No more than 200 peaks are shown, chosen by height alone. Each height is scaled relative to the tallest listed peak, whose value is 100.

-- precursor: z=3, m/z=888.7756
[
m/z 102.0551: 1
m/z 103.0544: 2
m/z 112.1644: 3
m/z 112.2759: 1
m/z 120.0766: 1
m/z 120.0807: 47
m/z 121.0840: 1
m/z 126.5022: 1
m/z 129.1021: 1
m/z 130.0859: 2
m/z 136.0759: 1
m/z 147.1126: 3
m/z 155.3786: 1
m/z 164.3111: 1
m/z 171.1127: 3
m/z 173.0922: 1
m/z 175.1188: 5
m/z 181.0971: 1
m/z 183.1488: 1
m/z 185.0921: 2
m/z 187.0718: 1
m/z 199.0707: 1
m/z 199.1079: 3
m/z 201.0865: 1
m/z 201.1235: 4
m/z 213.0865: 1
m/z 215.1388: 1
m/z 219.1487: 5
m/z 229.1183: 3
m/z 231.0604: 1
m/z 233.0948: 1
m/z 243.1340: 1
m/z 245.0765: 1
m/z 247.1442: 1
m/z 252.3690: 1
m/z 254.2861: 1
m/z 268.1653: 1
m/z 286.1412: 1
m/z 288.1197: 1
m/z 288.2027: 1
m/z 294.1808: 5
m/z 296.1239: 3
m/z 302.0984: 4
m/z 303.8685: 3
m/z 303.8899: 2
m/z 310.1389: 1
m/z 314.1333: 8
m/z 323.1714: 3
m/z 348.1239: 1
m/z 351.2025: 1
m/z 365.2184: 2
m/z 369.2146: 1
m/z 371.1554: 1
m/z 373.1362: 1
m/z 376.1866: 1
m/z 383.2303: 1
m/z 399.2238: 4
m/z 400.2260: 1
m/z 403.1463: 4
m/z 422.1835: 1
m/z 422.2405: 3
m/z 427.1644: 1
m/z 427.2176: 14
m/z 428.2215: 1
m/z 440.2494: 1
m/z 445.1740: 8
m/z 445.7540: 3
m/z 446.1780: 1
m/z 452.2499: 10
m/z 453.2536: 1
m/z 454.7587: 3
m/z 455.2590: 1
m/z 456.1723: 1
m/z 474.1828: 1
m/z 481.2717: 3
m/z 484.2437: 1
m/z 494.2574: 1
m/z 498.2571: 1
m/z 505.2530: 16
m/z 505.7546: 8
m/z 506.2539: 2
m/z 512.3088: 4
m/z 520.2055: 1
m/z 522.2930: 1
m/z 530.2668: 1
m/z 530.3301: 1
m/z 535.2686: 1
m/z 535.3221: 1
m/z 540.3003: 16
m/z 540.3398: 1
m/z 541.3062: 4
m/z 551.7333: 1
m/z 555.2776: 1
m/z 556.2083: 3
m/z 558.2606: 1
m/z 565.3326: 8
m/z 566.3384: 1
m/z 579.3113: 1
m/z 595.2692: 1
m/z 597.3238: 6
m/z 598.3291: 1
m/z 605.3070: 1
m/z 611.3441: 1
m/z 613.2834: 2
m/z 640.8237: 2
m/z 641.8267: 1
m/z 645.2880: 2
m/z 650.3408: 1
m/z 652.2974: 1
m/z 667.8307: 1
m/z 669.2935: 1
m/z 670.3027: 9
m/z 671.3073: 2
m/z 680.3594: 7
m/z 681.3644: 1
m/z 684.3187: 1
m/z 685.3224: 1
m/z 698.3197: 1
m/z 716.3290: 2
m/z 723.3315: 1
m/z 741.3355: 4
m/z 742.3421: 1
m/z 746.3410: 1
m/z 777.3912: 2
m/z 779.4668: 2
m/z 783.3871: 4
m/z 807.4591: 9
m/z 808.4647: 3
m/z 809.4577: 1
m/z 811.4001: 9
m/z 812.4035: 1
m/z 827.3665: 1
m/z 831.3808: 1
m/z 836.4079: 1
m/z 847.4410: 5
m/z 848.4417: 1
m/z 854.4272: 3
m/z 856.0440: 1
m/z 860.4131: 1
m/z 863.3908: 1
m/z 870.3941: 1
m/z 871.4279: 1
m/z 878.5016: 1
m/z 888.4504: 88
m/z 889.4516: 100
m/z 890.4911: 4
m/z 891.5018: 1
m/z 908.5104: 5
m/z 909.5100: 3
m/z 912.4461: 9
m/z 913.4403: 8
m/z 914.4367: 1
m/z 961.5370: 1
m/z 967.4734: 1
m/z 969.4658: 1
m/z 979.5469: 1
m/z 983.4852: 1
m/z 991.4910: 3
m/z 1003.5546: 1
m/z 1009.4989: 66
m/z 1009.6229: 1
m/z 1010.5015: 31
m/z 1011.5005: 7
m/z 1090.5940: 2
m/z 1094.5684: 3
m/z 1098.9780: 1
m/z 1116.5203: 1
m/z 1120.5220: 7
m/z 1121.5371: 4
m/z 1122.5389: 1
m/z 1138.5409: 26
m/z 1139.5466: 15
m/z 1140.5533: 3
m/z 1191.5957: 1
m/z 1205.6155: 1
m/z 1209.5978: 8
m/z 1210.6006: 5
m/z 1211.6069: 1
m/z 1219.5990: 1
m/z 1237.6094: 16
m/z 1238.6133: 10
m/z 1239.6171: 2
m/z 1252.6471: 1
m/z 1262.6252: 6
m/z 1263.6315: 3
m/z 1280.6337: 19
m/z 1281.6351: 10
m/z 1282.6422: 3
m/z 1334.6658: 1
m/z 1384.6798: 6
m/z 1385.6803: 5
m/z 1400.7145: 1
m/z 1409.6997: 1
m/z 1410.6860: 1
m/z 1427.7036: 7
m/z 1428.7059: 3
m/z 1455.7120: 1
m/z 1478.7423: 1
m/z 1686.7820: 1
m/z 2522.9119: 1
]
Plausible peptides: {"PSEILGPLTADDAFVEPTMDLSAFK": 0.99}
PTMs: none; Elemental formula: C120H186N26O40S; Theoretical neutral mass: 2663.3040 Da; Precursor error: +0.4 ppm; Intensity explained: 62%; Cleavages seen: 22 of 24; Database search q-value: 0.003; Organism: Homo sapiens; Measured neutral mass: 2663.305 Da; Peptide ends: one end was not made by the enzyme
Assignments: [(102.0551, "imm(E)"), (120.0807, "imm(F)"), (121.0840, "imm(F) 13C"), (129.1021, "y1-H2O"), (130.0859, "y1-NH3"), (147.1126, "y1"), (171.1127, "int. LG"), (173.0922, "int. TA"), (181.0971, "int. PT-H2O"), (185.0921, "b2"), (187.0718, "int. AD"), (199.1079, "int. PT"), (201.1235, "int. LS"), (215.1388, "int. LT"), (219.1487, "int. FV-CO"), (229.1183, "int. VE"), (231.0604, "int. DD"), (233.0948, "int. TM"), (243.1340, "int. EI"), (247.1442, "int. FV"), (268.1653, "int. LGP"), (286.1412, "a3"), (288.1197, "int. TAD"), (294.1808, "y2"), (296.1239, "b3-H2O"), (302.0984, "int. ADD"), (314.1333, "b3"), (348.1239, "int. TMD"), (365.2184, "y3"), (369.2146, "int. GPLT"), (373.1362, "int. ADDA"), (376.1866, "int. FVE"), (383.2303, "int. PLTA"), (399.2238, "a4"), (400.2260, "a4 13C"), (403.1463, "int. TADD"), (427.2176, "b4"), (428.2215, "b4 13C"), (445.1740, "int. PTMD"), (446.1780, "int. PTMD 13C"), (452.2499, "y4"), (453.2536, "y4 13C"), (498.2571, "int. PLTAD"), (505.2530, "y9++"), (505.7546, "y9++ 13C"), (506.2539, "y9++ 13C2"), (512.3088, "a5"), (522.2930, "b5-H2O"), (540.3003, "b5"), (541.3062, "b5 13C"), (558.2606, "int. PTMDL"), (565.3326, "y5"), (566.3384, "y5 13C"), (579.3113, "b6-H2O"), (597.3238, "b6"), (598.3291, "b6 13C"), (613.2834, "int. PLTADD"), (645.2880, "int. PTMDLS"), (680.3594, "y6"), (681.3644, "y6 13C"), (779.4668, "a8"), (807.4591, "b8"), (808.4647, "b8 13C"), (811.4001, "y7"), (812.4035, "y7 13C"), (870.3941, "y16-NH3++"), (890.4911, "b9-H2O"), (891.5018, "b9-H2O 13C"), (908.5104, "b9"), (909.5100, "b9 13C"), (912.4461, "y8"), (961.5370, "b10-H2O"), (979.5469, "b10"), (991.4910, "y9-H2O"), (1009.4989, "y9"), (1010.5015, "y9 13C"), (1011.5005, "y9 13C2"), (1094.5684, "b11"), (1120.5220, "y10-H2O"), (1138.5409, "y10"), (1139.5466, "y10 13C"), (1140.5533, "y10 13C2"), (1191.5957, "b12-H2O"), (1209.5978, "b12"), (1210.6006, "b12 13C"), (1211.6069, "b12 13C2"), (1219.5990, "y11-H2O"), (1237.6094, "y11"), (1238.6133, "y11 13C"), (1239.6171, "y11 13C2"), (1252.6471, "a13"), (1262.6252, "b13-H2O"), (1263.6315, "b13-H2O 13C"), (1280.6337, "b13"), (1281.6351, "b13 13C"), (1282.6422, "b13 13C2"), (1384.6798, "y12"), (1385.6803, "y12 13C"), (1409.6997, "b14-H2O"), (1427.7036, "b14"), (1428.7059, "b14 13C"), (1455.7120, "y13")]

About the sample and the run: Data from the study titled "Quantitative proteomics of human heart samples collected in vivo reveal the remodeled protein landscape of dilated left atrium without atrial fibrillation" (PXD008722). Species of origin: Homo sapiens. Sample details: material: right atrium biopsy; clinical group: mitral valve regurgitation; fraction: 11. The digesting enzyme was trypsin. MS/MS on Q Exactive, fragmentation by HCD.